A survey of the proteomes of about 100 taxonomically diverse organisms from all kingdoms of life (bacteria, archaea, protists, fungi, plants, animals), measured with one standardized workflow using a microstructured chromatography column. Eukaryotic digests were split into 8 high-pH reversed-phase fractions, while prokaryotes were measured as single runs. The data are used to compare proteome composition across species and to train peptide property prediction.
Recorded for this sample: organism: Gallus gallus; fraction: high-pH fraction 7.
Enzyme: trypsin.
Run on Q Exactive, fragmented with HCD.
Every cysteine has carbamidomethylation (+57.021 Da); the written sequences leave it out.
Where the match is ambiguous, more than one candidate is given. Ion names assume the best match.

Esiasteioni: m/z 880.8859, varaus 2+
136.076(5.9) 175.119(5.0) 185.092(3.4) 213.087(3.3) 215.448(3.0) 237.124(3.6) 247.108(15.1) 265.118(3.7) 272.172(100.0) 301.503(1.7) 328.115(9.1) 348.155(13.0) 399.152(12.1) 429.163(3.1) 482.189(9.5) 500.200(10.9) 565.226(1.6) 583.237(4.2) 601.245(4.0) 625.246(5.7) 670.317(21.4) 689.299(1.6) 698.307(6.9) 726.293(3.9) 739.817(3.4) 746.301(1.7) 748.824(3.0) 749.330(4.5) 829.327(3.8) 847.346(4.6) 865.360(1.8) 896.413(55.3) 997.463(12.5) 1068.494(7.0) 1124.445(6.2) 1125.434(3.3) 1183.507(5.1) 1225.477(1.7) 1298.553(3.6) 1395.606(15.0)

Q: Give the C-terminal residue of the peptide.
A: Arginine, i.e. R.

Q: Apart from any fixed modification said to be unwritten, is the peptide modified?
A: No, nothing to report.

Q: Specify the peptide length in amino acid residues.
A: Length: 16 residues.

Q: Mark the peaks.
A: 136.076 [Imm-Y]; 175.119 [y1]; 185.092 [internal PD-CO]; 213.087 [internal PD]; 237.124 [a2]; 247.108 [b2-H2O]; 265.118 [b2]; 272.172 [y2]; 328.115 [internal PDD]; 348.155 [b3-H2O]; 399.152 [internal PDDA]; 429.163 [internal TPDD]; 500.200 [internal PDDAT]; 625.246 [internal PEPGED]; 670.317 [y6]; 689.299 [y13-H2O 2+]; 698.307 [y13 2+]; 746.301 [b7-H2O]; 748.824 [y14 2+]; 749.330 [y14 2+ 13C]; 847.346 [b8-H2O]; 865.360 [b8]; 896.413 [y8]; 997.463 [y9]; 1068.494 [y10]; 1298.553 [y12]; 1395.606 [y13]

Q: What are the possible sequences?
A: YTTPDDATPEPGEDPR
Estimated confidence: near certain
Not ruled out: nothing close

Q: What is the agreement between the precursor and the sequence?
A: Theory gives m/z 880.8841; the error is then +2.0 ppm.

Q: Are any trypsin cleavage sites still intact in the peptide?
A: None present.

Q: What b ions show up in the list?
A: b2 and b8.

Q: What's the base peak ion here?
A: Ion y2 is the peak at m/z 272.172: the last 2 residues (PR), charge 1+.